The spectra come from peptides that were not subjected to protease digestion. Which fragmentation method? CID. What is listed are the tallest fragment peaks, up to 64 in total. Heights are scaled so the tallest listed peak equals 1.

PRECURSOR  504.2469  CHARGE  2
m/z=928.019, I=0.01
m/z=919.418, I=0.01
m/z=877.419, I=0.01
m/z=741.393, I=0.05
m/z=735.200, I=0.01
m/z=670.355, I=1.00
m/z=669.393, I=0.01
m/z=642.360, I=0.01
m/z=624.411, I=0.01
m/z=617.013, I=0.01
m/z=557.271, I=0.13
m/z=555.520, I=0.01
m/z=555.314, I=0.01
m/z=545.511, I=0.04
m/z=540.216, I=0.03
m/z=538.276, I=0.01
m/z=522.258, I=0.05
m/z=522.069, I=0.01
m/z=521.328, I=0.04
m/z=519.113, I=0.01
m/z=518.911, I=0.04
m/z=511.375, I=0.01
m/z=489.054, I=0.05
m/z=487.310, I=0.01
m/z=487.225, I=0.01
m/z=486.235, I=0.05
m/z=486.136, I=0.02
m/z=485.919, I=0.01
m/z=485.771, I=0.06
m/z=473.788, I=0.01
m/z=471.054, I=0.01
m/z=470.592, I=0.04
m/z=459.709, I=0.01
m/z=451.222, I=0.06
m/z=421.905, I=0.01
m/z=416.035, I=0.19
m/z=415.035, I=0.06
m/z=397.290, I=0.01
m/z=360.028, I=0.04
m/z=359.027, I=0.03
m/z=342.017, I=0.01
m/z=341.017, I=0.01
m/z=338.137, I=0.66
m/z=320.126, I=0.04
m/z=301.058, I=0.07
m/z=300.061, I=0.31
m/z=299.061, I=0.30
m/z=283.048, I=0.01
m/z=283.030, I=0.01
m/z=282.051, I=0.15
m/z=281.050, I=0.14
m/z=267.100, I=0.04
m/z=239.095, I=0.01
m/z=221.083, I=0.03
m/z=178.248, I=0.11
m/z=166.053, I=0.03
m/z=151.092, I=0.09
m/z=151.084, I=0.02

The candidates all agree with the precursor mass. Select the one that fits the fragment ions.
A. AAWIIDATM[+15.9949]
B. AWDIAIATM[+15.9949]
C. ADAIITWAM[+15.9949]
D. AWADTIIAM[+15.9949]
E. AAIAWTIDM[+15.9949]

B fits best.

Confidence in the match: firm, 99%
Assigned peaks:
166.053 → y1 +M[+15.9949]
267.100 → y2 +T
338.137 → y3 +A
451.222 → y4 +I
522.258 → y5 +A
486.235 → b4
557.271 → b5 +A
670.355 → b6 +I
741.393 → b7 +A
320.126 → y3-18
642.360 → a6